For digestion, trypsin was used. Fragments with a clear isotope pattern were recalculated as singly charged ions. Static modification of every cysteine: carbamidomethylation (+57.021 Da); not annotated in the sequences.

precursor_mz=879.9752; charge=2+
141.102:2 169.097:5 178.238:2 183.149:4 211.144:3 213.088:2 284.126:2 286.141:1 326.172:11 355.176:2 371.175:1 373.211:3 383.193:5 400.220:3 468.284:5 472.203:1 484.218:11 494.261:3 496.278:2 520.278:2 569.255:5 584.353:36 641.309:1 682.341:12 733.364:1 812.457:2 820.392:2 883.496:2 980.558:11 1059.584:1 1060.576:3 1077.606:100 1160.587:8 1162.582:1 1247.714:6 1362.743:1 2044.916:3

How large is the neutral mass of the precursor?
A neutral mass of 1757.936 Da follows from (m/z − 1.00728) × 2.

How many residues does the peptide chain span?
17 amino acid residues.

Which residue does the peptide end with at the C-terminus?
Arginine, written R.

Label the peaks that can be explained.
584.353 is y5, 812.457 is y7, 883.496 is y8, 980.558 is y9, 1077.606 is y10, 1247.714 is y12, 1362.743 is y13, 284.126 is b3, 569.255 is b6, 682.341 is b7, 1060.576 is b11, 1059.584 is y10-H2O, 141.102 is internal PA-CO, 169.097 is internal PA, 183.149 is internal PL-CO, 211.144 is internal PL, 213.088 is internal DP, 286.141 is internal LDG, 326.172 is internal DPL, 383.193 is internal PLDG, 494.261 is internal PPALD, 496.278 is internal PLDGL

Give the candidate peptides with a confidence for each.
ADPLDGLPPALDPLQAR
ID confidence: very strong, 99%